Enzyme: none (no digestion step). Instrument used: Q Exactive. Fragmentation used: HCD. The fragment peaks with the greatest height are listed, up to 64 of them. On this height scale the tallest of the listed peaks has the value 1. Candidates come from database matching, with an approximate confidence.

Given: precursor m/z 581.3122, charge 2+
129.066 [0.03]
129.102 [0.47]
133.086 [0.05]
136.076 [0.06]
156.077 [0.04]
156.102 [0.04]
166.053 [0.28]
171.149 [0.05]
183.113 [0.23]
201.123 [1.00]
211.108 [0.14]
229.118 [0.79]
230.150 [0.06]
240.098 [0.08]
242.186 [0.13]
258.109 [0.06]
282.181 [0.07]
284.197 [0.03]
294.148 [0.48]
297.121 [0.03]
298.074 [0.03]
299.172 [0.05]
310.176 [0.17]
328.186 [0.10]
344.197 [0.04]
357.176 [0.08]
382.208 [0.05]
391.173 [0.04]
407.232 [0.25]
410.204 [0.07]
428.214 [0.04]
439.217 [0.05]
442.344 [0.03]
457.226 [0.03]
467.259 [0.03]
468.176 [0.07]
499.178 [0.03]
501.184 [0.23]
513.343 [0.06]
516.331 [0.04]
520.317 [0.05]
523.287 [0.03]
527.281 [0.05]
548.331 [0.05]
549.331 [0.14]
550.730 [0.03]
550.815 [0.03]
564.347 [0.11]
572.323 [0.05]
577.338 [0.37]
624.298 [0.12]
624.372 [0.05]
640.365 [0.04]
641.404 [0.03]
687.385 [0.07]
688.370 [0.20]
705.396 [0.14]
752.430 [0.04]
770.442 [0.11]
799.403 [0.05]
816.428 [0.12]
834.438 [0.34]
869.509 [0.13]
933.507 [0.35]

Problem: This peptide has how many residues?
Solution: Peptide length = 10 residues.

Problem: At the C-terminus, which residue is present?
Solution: M (methionine).

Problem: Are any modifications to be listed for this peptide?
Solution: Yes. On the peptide: oxidation on M10.

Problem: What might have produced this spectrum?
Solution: EVVEQGLLKM[Oxidation]
Assignment confidence: secure

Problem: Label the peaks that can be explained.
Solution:
  166.053 y1 +M[Oxidation]
  294.148 y2 +K
  407.232 y3 +L
  520.317 y4 +L
  577.338 y5 +G
  705.396 y6 +Q
  834.438 y7 +E
  933.507 y8 +V
  467.259 y8++
  229.118 b2 +EV
  328.186 b3 +V
  457.226 b4 +E
  230.150 y2-CH4SO
  513.343 y5-CH4SO
  688.370 y6-NH3
  770.442 y7-CH4SO
  816.428 y7-H2O
  869.509 y8-CH4SO
  211.108 b2-H2O
  310.176 b3-H2O
  439.217 b4-H2O
  624.298 b6-H2O
  201.123 a2
  240.098 int(EQ-H2O)
  242.186 int(LK)
  258.109 int(EQ)
  284.197 int(GLL)
  299.172 int(QGL)
  357.176 int(VEQ)
  428.214 int(EQGL)

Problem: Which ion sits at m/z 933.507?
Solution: The peak at m/z 933.507 is the ion y8, which here means the last 8 residues (VEQGLLKM), charge 1+.